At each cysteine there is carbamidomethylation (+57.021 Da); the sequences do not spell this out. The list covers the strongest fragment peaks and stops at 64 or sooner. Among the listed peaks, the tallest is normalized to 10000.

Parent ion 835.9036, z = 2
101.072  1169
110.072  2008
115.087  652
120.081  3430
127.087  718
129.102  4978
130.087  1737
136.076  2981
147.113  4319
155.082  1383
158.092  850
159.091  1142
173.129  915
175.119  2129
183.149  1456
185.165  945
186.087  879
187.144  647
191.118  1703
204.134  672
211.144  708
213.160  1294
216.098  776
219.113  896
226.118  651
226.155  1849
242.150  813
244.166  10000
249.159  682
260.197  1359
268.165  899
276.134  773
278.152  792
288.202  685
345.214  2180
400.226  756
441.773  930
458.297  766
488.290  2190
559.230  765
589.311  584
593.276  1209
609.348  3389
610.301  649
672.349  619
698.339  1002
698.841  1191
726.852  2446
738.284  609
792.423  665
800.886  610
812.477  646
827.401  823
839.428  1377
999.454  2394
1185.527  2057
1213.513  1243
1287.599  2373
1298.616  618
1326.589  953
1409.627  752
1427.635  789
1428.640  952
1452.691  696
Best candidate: AFGPLWCHEDITPK (99%)
Calculated mass: 1669.7923 Da
Mass error: +0.2 ppm
Matched intensity: 64%
Bond coverage: 10 of 13
Taxon: Homo sapiens
Observed mass: 1669.793 Da
Annotated peaks: 244.166 -> y2, 129.102 -> y1-H2O, 147.113 -> y1, 120.081 -> imm. F, 726.852 -> y12 2+, 999.454 -> y8, 345.214 -> y3, 1185.527 -> y9, 110.072 -> imm. H, 226.155 -> y2-H2O, 130.087 -> y1-NH3, 191.118 -> a2, 183.149 -> int. PL-CO, 155.082 -> int. GP, 839.428 -> y7, 1213.513 -> b10, 593.276 -> y9 2+, 698.841 -> y11 2+ isotope, 159.091 -> imm. W, 698.339 -> y11 2+, 1326.589 -> b11, 1428.640 -> b12 isotope, 268.165 -> int. GPL, 219.113 -> b2, 1427.635 -> b12, 276.134 -> b3, 458.297 -> y4, 1409.627 -> b12-H2O, 127.087 -> int. GP-CO, 211.144 -> int. PL, 1452.691 -> y12, 672.349 -> b6, 1298.616 -> y10

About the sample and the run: Sample from Homo sapiens. The sample: material: kidney tissue; method: LC-MS/MS, Q Exactive HF. Peptides were produced with trypsin as the protease. Fragmentation by HCD.